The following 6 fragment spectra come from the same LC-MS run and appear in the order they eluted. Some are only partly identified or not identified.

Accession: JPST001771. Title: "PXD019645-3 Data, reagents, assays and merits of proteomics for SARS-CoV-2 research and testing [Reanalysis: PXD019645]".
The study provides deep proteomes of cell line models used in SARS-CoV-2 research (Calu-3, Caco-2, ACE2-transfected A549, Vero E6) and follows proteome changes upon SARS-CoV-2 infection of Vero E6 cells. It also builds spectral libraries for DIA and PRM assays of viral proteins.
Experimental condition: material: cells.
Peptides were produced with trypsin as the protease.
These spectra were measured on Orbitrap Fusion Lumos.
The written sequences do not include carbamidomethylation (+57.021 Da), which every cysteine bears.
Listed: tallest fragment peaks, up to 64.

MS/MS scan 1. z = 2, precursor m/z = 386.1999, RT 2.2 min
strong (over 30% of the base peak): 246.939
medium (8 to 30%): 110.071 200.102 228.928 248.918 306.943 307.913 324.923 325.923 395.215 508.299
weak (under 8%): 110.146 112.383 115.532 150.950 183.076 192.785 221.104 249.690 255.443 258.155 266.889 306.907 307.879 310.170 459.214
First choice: no peptide assigned

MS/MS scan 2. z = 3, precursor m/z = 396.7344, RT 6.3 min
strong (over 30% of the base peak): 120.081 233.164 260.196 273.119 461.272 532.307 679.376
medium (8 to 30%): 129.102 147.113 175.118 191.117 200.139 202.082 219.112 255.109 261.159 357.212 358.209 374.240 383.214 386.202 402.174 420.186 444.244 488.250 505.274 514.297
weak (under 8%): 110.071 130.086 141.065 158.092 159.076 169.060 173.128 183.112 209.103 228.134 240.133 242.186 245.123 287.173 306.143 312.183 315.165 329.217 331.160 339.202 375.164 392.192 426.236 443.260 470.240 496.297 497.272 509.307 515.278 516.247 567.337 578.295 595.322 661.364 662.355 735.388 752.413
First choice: unknown

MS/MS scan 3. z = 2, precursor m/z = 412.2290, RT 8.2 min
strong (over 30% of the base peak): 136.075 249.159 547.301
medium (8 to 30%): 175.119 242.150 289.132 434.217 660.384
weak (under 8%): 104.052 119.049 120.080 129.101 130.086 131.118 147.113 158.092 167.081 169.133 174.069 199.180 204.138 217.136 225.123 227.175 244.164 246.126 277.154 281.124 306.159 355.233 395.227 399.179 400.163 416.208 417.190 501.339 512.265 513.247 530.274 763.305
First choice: no peptide assigned

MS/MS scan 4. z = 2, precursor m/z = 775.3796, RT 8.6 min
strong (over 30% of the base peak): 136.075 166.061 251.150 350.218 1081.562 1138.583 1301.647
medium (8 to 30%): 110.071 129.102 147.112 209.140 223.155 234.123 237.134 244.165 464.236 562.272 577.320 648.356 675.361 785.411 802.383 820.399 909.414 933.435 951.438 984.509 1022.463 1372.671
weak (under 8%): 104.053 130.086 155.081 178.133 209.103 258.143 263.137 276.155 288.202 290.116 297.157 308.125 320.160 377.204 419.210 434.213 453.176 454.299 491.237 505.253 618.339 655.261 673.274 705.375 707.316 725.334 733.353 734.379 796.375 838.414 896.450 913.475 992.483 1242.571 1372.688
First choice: not identified

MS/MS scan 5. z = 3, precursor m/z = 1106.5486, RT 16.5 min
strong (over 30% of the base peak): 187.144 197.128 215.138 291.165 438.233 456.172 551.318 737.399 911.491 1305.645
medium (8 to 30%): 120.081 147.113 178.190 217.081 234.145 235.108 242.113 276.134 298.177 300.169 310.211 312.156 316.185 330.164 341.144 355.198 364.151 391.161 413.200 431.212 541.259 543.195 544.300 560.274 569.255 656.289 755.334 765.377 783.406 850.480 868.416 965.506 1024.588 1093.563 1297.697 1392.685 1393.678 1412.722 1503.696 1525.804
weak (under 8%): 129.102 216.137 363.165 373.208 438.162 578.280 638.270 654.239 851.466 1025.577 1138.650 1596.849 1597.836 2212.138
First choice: none found

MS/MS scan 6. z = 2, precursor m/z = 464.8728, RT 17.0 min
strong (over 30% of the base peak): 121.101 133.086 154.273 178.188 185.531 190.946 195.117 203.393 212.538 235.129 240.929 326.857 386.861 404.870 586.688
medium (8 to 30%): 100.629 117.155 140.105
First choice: not identified